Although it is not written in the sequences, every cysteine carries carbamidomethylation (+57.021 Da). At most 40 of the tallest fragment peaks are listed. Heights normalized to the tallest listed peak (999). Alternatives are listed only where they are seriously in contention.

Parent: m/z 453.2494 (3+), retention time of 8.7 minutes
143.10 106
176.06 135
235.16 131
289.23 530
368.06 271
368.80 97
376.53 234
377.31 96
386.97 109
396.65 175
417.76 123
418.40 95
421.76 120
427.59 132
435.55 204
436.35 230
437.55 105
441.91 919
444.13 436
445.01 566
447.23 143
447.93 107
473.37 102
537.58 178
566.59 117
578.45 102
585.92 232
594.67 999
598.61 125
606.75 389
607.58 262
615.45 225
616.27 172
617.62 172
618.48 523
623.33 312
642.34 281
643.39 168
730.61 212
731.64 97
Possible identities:
#1 GINKGHKFNNTK (98%)
PTMs: none
Elemental formula: C59H96N20O17
Precursor mass error: +0.1 ppm
Explained intensity: 39%
Bond coverage: 8 of 11
Order taken from the database: G1-I2, N9-T11
Assigned peaks:
143.10 106 a2 or b3(2+)
176.06 135 unassigned
235.16 131 unassigned
289.23 530 unassigned
368.06 271 unassigned
368.80 97 unassigned
376.53 234 y6(2+)
377.31 96 unassigned
386.97 109 unassigned
396.65 175 unassigned
417.76 123 unassigned
418.40 95 unassigned
421.76 120 unassigned
427.59 132 unassigned
435.55 204 unassigned
436.35 230 unassigned
437.55 105 unassigned
441.91 919 b8(2+)
444.13 436 unassigned
445.01 566 y7(2+)
447.23 143 unassigned
447.93 107 unassigned
473.37 102 y8(2+)
537.58 178 y9(2+)
566.59 117 unassigned
578.45 102 unassigned
585.92 232 unassigned
594.67 999 y10(2+)
598.61 125 unassigned
606.75 389 b11(2+)
607.58 262 unassigned
615.45 225 unassigned
616.27 172 unassigned
617.62 172 unassigned
618.48 523 unassigned
623.33 312 y5
642.34 281 unassigned
643.39 168 unassigned
730.61 212 unassigned
731.64 97 unassigned

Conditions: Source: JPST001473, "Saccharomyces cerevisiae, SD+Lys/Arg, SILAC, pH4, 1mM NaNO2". The biological material was derived from Saccharomyces cerevisiae. Sample details: material: whole cells; medium: SD medium pH 4.0 with arginine and lysine; time: 1 h; extract: SDS-PAGE gel slice, trypsin digest; silac mix: light untreated control and heavy 1 mM NaNO2. Digestion enzyme: trypsin. Measured on LTQ Orbitrap (CID). Fragments were measured at unit resolution, so match them within 0.5 m/z.